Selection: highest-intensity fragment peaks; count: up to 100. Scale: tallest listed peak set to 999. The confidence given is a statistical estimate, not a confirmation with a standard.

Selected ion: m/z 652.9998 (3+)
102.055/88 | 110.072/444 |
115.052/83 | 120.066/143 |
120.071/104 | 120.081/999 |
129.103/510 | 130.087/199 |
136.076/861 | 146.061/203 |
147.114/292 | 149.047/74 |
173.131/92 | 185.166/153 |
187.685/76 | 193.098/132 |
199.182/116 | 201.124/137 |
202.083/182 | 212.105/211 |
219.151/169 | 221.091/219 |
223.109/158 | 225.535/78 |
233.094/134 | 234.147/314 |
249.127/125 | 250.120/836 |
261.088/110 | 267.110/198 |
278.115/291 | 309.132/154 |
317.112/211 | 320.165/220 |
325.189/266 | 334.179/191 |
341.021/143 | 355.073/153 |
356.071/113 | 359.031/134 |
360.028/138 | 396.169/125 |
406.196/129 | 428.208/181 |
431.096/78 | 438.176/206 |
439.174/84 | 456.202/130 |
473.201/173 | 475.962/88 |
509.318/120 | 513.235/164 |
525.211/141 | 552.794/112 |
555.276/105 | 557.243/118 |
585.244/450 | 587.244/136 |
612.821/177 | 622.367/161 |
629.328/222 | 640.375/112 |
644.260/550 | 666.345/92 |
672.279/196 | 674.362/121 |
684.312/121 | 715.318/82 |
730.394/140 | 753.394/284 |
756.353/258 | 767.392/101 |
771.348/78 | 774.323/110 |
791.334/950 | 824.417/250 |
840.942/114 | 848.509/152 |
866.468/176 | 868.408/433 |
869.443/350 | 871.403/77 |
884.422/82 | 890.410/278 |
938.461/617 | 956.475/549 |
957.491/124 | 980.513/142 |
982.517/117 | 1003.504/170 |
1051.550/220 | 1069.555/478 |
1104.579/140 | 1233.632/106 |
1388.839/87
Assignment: NYGYLIETHLSFIGDSK
Probability correct: 99%
Formula: C90H133N21O28
Intensity explained: 31%
Backbone bonds with an ion: 10 of 16
Taxon: Saccharomyces cerevisiae
Neutral mass: 1955.978 Da
Stretches of unproven order: N1-Y2, G3-Y4, T8-H9, F12-I13, G14-D15
Marked peaks:
mz,ion
120.081,imm F
136.076,imm Y
250.120,a2
129.103,y1-H2O
110.072,imm H
234.147,y2
147.114,y1
278.115,b2
753.394,y7
130.087,y1-NH3
334.179,internal GYL
866.468,y8
1104.579,y10
730.394,y13^2
406.196,y4
552.794,y10^2
261.088,b2-NH3
1233.632,y11
767.392,b13-H2O^2
666.345,y6
102.055,imm E

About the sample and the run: Sample source (organism): Saccharomyces cerevisiae. Sample conditions: material: mitochondria; genotype: wild type; method: Orbitrap Exploris 480, DDA positive mode. Protease: trypsin. The fragmentation method was HCD.